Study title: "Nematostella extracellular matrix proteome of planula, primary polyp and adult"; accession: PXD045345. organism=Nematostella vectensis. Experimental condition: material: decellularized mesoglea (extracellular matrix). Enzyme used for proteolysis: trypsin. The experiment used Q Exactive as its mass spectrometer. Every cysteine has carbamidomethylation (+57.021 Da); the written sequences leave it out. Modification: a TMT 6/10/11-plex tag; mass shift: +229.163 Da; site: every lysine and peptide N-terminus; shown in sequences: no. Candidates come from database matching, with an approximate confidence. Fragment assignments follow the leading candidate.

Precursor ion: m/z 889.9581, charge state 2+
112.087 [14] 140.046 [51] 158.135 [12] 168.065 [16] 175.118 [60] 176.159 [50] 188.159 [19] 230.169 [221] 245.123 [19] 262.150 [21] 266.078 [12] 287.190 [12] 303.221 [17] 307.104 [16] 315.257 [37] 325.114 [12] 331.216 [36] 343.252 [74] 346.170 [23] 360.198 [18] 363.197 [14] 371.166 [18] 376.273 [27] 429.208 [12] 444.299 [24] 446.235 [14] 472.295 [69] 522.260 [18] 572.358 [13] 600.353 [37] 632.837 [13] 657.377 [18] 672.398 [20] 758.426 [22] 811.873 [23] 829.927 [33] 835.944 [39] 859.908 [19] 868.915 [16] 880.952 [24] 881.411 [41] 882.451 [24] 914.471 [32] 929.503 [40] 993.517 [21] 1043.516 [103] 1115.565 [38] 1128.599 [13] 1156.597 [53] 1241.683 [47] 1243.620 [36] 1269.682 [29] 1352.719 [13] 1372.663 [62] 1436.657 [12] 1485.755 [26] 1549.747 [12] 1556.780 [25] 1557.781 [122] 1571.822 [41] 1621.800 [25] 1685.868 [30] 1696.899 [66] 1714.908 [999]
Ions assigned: 112.087 [R-NH3 immonium] | 175.118 [y1+] | 230.169 [cleaved tag] | 245.123 [y2-NH3+] | 262.150 [y2+] | 315.257 [a1+] | 343.252 [b1+] | 346.170 [y3-NH3+] | 363.197 [y3+] | 444.299 [a2+] | 446.235 [y4-CH4SO+] | 472.295 [b2+] | 572.358 [a3+] | 600.353 [b3+] | 657.377 [b4+] | 672.398 [y6-CH4SO+] | 880.952 [p-H2O++] | 914.471 [b7+] | 929.503 [y9-CH4SO+] | 1043.516 [b8+] | 1115.565 [y11-CH4SO+] | 1128.599 [a9+] | 1156.597 [b9+] | 1241.683 [a10+] | 1243.620 [y12-CH4SO+] | 1269.682 [b10+] | 1352.719 [b11-CH4SO+] | 1372.663 [y13-CH4SO+] | 1436.657 [y13+]
Hits:
1. LEQGEGAEIIM[+15.9949]TSR - 99%
Mods: oxidation on M11 | Theoretical neutral mass: 1777.9083 Da | Precursor error: -3.7 ppm | Protein's organism: Nematostella vectensis | Measured neutral mass: 1777.902 Da | Order not fixed by the main ion series: E5-A7